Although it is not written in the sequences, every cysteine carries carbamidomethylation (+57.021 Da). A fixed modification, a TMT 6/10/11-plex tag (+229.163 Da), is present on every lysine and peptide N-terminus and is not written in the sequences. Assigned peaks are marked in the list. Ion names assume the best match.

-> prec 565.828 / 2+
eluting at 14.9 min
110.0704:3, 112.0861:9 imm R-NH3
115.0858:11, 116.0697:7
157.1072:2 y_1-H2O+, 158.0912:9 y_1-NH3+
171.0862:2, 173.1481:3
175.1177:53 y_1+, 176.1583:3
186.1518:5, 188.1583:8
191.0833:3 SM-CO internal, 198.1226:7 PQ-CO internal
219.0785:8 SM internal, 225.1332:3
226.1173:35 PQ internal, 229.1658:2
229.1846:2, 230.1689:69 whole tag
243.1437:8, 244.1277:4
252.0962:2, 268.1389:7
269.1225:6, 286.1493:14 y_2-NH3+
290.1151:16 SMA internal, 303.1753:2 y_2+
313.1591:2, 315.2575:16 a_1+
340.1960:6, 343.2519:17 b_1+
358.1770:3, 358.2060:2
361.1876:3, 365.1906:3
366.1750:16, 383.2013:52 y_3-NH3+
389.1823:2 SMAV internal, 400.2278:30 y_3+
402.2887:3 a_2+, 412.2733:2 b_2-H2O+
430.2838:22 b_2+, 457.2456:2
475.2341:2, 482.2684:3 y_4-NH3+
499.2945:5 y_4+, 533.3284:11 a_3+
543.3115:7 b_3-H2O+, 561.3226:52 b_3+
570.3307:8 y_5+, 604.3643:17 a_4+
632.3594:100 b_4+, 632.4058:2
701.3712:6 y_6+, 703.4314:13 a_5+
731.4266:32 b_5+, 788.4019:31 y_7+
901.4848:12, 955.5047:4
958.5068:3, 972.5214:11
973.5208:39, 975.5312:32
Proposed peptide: LSMAVPQR, 99%
Calculated monoisotopic mass: 1129.6481 Da; Bond coverage: 7 of 7; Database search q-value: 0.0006; Observed mass: 1129.641 Da; Residues the ladder does not order: none

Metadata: Proteolysis was carried out with trypsin. MS/MS fragmentation: HCD.